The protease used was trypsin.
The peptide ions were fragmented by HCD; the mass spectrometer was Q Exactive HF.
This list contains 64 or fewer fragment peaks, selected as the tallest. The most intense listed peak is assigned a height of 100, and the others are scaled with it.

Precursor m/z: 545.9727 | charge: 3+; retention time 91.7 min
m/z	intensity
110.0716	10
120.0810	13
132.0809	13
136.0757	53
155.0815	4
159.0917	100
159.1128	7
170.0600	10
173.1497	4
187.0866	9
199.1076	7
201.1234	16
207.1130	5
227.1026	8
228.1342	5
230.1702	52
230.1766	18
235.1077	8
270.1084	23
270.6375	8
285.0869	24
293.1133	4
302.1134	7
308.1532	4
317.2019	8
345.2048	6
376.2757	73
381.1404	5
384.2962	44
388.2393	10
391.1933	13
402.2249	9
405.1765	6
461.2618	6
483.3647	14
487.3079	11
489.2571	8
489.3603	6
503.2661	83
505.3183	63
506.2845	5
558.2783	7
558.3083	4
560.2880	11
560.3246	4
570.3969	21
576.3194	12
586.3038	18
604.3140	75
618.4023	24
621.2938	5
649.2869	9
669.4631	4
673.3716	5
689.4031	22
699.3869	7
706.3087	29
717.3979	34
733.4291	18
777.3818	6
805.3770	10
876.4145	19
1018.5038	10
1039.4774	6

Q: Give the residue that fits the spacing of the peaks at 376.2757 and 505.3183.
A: Gap: 129.0426 | Match: glutamine (Q) with deamidation | Residue mass: 129.0426

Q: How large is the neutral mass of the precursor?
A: 1634.896 Da, from (m/z − 1.00728) × 3.

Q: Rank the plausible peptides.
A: [TMT6plex]-SADTLWDIQ[Deamidated]K[TMT6plex]
Certainty: almost certain, 99%

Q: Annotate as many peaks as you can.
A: 159.09 immonium W; 503.27 b3; 604.31 b4; 376.28 y1; 505.32 y2; 230.17 tag ion; 717.40 b5; 618.40 y3; 689.40 a5; 733.43 y4; 586.30 b4-H2O; 576.32 a4; 487.31 y2-H2O; 388.24 b2; 1018.50 b7; 317.20 b1; 699.39 b5-H2O; 302.11 internal-WD

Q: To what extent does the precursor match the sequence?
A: Compared with the calculated m/z (545.9713), the error amounts to +2.5 ppm.

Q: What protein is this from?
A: L-lactate dehydrogenase B chain (LDHB, P07195), residues 320 to 329.